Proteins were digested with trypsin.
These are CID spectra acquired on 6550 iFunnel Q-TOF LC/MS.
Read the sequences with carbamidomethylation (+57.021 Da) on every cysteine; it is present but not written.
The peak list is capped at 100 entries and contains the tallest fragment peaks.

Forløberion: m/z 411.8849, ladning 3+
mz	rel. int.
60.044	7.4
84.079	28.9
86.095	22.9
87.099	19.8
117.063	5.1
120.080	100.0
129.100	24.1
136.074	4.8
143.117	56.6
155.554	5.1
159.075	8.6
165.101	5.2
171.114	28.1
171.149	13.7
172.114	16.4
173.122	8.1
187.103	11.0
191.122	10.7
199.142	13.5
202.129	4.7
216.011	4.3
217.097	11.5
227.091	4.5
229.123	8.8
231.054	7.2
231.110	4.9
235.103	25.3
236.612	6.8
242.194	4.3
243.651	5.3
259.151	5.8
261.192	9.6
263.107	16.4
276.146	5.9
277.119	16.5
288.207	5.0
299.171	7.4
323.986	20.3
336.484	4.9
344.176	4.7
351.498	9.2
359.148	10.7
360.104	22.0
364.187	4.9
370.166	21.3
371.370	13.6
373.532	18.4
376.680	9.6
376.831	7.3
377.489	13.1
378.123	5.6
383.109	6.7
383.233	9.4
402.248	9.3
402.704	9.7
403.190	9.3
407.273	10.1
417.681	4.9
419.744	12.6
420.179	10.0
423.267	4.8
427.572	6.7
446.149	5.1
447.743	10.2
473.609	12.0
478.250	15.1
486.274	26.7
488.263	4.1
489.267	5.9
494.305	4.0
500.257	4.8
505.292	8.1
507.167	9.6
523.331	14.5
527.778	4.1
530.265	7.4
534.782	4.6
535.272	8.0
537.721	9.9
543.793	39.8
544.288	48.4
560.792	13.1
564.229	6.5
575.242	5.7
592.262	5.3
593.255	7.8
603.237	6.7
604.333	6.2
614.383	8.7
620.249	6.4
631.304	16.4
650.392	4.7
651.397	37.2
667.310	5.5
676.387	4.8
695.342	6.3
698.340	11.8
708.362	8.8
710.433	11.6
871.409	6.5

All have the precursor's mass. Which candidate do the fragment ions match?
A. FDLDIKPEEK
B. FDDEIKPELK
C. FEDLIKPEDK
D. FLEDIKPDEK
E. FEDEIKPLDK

B fits best.

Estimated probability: 95%
Annotated peaks:
m/z 86.095: L/I immonium
m/z 120.080: F immonium
m/z 235.103: a2
m/z 243.651: y4++
m/z 263.107: b2
m/z 360.104: int(DDE)
m/z 378.123: b3
m/z 486.274: y8++
m/z 507.167: b4
m/z 534.782: y9-H2O++
m/z 535.272: b9-H2O++
m/z 543.793: y9++
m/z 592.262: a5
m/z 614.383: y5
m/z 620.249: b5
m/z 710.433: y6-NH3